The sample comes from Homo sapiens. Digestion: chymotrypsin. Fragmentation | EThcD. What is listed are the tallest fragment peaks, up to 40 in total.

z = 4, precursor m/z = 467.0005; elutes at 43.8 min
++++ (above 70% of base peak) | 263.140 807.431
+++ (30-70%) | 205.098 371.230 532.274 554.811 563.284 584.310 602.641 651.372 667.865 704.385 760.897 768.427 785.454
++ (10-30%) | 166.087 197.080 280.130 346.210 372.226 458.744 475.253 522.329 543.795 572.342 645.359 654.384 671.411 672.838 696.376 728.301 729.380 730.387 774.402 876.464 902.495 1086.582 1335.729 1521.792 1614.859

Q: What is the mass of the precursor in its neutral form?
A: The neutral mass is 1863.973 Da, from (m/z − 1.00728) × 4.

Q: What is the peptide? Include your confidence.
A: LSQEGLEKSPEEIRHL
Probability correct: 99%
Competing matches: nothing close

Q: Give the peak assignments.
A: 346.21 is c3, 371.23 is int LEK, 475.25 is c4, 522.33 is z4, 532.27 is c5, 543.80 is c10²⁺, 554.81 is y9²⁺, 584.31 is c15³⁺, 645.36 is c6, 651.37 is z5, 667.87 is z11²⁺, 672.84 is c12²⁺, 696.38 is z12²⁺, 704.39 is y12²⁺, 729.38 is c13²⁺, 760.90 is z13²⁺, 774.40 is c7, 807.43 is c14²⁺, 902.50 is c8, 1086.58 is c10, 1335.73 is z11+H, 1521.79 is z13+H